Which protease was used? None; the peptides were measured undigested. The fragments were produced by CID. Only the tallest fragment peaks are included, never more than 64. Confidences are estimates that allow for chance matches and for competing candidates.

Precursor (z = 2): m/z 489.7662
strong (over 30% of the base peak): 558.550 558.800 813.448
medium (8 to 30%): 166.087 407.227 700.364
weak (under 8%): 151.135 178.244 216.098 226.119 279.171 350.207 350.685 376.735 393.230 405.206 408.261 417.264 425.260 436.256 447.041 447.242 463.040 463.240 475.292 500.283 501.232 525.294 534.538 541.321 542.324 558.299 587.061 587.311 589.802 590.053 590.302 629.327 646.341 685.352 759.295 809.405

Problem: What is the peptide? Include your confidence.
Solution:
- KGSQVEALF (prob. 0.95)

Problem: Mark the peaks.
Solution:
- b8, 813.448
- y1, 166.087
- b7, 700.364
- b8^2, 407.227
- y2, 279.171
- b6, 629.327
- b5, 500.283
- b7^2, 350.685
- y3, 350.207

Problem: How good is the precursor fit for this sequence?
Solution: The calculated m/z is 489.7664, so the error is -0.4 ppm.

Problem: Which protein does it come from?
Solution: Neutrophil cytosol factor 2 (NCF2, P19878), residues 458 to 466.

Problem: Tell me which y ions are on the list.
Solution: y1, y2 and y3.